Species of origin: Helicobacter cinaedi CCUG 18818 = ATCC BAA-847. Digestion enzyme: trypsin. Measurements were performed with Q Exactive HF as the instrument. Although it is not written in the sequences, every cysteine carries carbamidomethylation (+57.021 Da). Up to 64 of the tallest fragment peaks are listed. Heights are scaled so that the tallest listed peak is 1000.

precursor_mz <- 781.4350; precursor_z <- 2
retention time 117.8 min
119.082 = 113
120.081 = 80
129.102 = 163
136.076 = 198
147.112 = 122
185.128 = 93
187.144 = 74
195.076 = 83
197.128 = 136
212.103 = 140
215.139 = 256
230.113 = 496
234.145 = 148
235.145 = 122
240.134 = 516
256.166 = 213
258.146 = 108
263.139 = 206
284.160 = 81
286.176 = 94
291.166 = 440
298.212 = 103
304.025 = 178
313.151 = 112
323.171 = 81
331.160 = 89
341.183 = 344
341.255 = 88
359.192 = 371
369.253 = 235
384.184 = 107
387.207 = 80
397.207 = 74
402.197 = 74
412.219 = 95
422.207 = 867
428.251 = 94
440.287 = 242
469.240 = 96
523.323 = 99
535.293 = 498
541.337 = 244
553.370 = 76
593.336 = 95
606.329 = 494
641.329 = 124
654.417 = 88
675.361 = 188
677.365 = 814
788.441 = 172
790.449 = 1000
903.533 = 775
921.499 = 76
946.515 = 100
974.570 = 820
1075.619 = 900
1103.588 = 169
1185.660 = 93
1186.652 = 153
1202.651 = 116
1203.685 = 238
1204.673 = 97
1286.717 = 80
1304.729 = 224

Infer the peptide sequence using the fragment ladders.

The 2+ precursor at m/z 781.4350 corresponds to a neutral mass of 1560.855 Da.

The y series goes from the C-terminus, and its starting value is water plus a proton (19.018):
y1 147.112: +128.094 = K
y2 234.145: +87.033 = S
y3 291.166: +57.021 = G
y4 422.207: +131.041 = M
y5 535.293: +113.086 = L/I
y6 606.329: +71.036 = A
y7 677.365: +71.036 = A
y8 790.449: +113.084 = L/I
y9 903.533: +113.084 = L/I
y10 974.570: +71.037 = A
y11 1075.619: +101.049 = T
y12 1203.685: +128.066 = Q
y13 1304.729: +101.044 = T
MH+ exceeds the last y ion by 257.13, corresponding to tentatively A + W, or E + K, or R + T, order unknown

The b-ion series, read from the N-terminus, with a start of 1.007 (one proton):
b? 258.146: +257.139 = tentatively E + K, or R + T, order unknown
b? 359.192: +101.046 = T

What the steps support is {257.139}TQTALLAALMGSK; they leave the rest open. Leu and Ile weigh the same, so both are written L.

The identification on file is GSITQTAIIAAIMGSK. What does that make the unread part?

The gap of 257.139 is GSI, calculated 257.138.
Peptide mass: 1560.855 Da (calculated).

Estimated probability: 0.99
Assignments:
ion	m/z
y1-H2O	129.10
y1	147.11
AI internal	185.13
IT-CO internal	187.14
IT-H2O internal	197.13
TQ-H2O internal	212.10
IT internal	215.14
TQ internal	230.11
y2	234.15
b3-H2O	240.13
IAA internal	256.17
b3	258.15
TAI internal	286.18
y3	291.17
AII internal	298.21
TQT-H2O internal	313.15
TQT internal	331.16
b4-H2O	341.18
b4	359.19
AAIM internal	387.21
TQTA internal	402.20
y4	422.21
b5-H2O	469.24
y5	535.29
y12-H2O++	593.34
y6	606.33
b7-H2O	641.33
y7	677.37
y8	790.45
y9	903.53
y10	974.57
y11	1075.62
y12-H2O	1185.66
y12-NH3	1186.65
y12	1203.69
y13-H2O	1286.72
y13	1304.73
Likely also present: VYVVSLDLPFAQGR/2 at m/z 782.43, with b2 263.14, y6 675.36, y7 788.44, y10 1103.59, y11 1202.65